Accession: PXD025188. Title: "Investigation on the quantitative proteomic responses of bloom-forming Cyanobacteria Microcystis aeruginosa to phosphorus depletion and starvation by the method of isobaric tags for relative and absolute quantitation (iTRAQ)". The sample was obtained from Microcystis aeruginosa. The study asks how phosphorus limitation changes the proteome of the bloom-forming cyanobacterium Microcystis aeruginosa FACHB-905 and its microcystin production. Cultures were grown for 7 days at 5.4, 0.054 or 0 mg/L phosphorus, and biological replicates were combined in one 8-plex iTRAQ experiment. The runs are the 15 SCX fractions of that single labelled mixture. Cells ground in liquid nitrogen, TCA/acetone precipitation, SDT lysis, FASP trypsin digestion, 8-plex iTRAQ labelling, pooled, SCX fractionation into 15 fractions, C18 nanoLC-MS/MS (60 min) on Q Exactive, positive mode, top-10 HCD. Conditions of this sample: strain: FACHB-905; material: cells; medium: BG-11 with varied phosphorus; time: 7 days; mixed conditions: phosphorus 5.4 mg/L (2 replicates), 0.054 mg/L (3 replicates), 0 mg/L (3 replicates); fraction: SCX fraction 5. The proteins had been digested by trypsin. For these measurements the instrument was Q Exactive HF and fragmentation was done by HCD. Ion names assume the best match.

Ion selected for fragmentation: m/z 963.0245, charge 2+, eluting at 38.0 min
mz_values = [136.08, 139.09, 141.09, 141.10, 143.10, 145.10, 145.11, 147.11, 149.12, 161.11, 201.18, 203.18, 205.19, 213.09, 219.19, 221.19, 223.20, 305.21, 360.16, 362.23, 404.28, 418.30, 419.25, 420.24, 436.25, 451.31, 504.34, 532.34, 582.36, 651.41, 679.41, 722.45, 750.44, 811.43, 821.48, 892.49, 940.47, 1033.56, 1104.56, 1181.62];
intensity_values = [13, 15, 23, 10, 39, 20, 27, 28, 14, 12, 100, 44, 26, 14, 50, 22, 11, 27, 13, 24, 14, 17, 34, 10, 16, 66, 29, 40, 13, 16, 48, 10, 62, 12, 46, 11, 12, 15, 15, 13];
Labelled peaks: 451.31 y1 +K[+304.2054]; 582.36 y2 +M; 892.49 y4 +FY; 1104.56 y6 +PD; 362.23 b1 +[+304.2054]-G; 419.25 b2 +G; 532.34 b3 +L; 679.41 b4 +F; 750.44 b5 +A; 821.48 b6 +A; 1033.56 b8 +PD; 504.34 a3; 651.41 a4; 722.45 a5; 213.09 int PD; 360.16 int PDF; 136.08 imm. Y; 305.21 cleaved tag
Leading candidate: [+304.2054]-GGLFAAPDFYMK[+304.2054] (confident)
Modifications: an iTRAQ 8-plex tag on the N-terminus and an iTRAQ 8-plex tag on K12; Elemental formula: C77[13C]14H137N19[15N]2O22S; Calculated monoisotopic mass: 1924.0378 Da; Precursor error: -1.7 ppm; Share of listed intensity explained: 48%; Backbone bonds with an ion: 9 of 11; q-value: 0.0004; From protein: D-fructose 1,6-bisphosphatase class 2/sedoheptulose 1,7-bisphosphatase (MAE_30020, B0JKN5); Residues: 122-133; Taxon: Microcystis aeruginosa; Precursor neutral mass: 1924.034 Da; Order not shown by the fragments: P7-D8, F9-Y10